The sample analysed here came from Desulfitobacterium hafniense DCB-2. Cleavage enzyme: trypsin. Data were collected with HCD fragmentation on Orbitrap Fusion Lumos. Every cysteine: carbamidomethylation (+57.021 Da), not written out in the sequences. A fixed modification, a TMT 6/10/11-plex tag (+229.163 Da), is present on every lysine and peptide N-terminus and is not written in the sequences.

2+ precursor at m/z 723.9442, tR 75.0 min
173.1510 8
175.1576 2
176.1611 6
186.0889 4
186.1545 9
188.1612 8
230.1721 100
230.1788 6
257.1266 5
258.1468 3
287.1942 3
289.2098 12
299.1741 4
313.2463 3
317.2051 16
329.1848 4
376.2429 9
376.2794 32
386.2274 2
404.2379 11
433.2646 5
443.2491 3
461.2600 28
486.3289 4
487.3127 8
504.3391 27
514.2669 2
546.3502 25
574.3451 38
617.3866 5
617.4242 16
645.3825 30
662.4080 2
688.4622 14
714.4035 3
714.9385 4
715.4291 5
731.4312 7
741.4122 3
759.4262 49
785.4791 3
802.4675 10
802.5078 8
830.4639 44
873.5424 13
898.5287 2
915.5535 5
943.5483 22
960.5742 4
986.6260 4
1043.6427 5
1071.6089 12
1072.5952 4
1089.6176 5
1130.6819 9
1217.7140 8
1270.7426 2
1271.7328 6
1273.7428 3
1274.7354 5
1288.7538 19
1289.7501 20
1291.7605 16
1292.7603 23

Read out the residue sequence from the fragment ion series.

Precursor m/z 723.9442 at 2+ works out to 1445.874 Da neutral mass.

y series, C-terminal residue first, counted from water plus a proton (19.018):
y1 376.2794: +357.2616 = K(+229.16)
y2 504.3391: +128.0597 = Q
y3 617.4242: +113.0851 = L/I
y4 688.4622: +71.0380 = A
y5 802.5078: +114.0456 = N
y6 873.5424: +71.0346 = A
y7 986.6260: +113.0836 = L/I
y8 1043.6427: +57.0167 = G
y9 1130.6819: +87.0392 = S
Last y ion to whole peptide (MH+): 316.20 = S with the terminal +229.16

Take a proton (1.007) as the start and read the b series from the N-terminus:
b1 317.2051: +316.1978 = S with the terminal +229.16
b2 404.2379: +87.0328 = S
b3 461.2600: +57.0221 = G
b4 574.3451: +113.0851 = L/I
b5 645.3825: +71.0374 = A
b6 759.4262: +114.0437 = N
b7 830.4639: +71.0377 = A
b8 943.5483: +113.0844 = L/I
b9 1071.6089: +128.0606 = Q
Remaining mass between the last b ion and MH+ - H2O: 357.26 = K(+229.16)

For the matched peptide, SSGLANALQK, the calculated mass is 1445.861 Da. The steps do not tell L from I, so the letters chosen there are not shown by the ladders.

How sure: 99%
Assigned peaks: 186.09 -> AN internal; 230.17 -> whole tag; 257.13 -> ANA internal; 258.15 -> SGL internal; 289.21 -> a1; 299.17 -> LAN internal; 317.21 -> b1; 329.18 -> SGLA internal; 376.24 -> a2; 376.28 -> y1; 386.23 -> b2-H2O; 404.24 -> b2; 433.26 -> a3; 443.25 -> b3-H2O; 461.26 -> b3; 486.33 -> y2-H2O; 487.31 -> y2-NH3; 504.34 -> y2; 546.35 -> a4; 574.35 -> b4; 617.39 -> a5; 617.42 -> y3; 645.38 -> b5; 688.46 -> y4; 714.94 -> precursor-H2O++; 715.43 -> precursor-NH3++; 731.43 -> a6; 741.41 -> b6-H2O; 759.43 -> b6; 785.48 -> y5-NH3; 802.47 -> a7; 802.51 -> y5; 830.46 -> b7; 873.54 -> y6; 915.55 -> a8; 943.55 -> b8; 986.63 -> y7; 1043.64 -> y8; 1071.61 -> b9; 1130.68 -> y9